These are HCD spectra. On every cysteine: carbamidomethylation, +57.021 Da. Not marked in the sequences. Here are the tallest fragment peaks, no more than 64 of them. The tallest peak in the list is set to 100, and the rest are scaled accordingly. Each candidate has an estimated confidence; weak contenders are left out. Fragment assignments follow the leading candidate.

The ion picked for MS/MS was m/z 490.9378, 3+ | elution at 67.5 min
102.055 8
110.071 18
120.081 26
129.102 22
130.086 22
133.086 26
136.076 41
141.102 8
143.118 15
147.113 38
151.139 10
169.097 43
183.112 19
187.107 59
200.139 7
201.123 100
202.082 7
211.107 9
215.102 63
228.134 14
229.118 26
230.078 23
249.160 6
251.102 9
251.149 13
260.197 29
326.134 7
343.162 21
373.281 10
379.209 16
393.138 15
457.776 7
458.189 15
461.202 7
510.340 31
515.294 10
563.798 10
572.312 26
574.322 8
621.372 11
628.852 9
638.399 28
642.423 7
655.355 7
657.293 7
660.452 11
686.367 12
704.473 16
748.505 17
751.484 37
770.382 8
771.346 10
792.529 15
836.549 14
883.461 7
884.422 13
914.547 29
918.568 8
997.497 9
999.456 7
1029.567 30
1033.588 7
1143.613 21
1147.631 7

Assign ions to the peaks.
110.071 Imm-H; 129.102 y1-H2O; 130.086 y1-NH3; 136.076 Imm-Y; 147.113 y1; 187.107 a2; 200.139 internal-LN-CO; 201.123 internal-DL-CO; 202.082 internal-ND-CO; 215.102 b2; 228.134 internal-LN; 229.118 internal-DL; 230.078 internal-ND; 251.149 internal-HI; 260.197 y2; 343.162 internal-DLN; 373.281 y3; 379.209 internal-LQH; 393.138 internal-NDY; 457.776 y7^2+; 458.189 internal-DLND; 510.340 y4; 515.294 y8^2+; 563.798 y9-NH3^2+; 572.312 y9^2+; 621.372 y5-NH3; 628.852 y10^2+; 638.399 y5; 686.367 y11^2+; 751.484 y6; 914.547 y7; 1029.567 y8; 1143.613 y9

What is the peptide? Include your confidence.
#1 VDLNDYLQHILK	0.99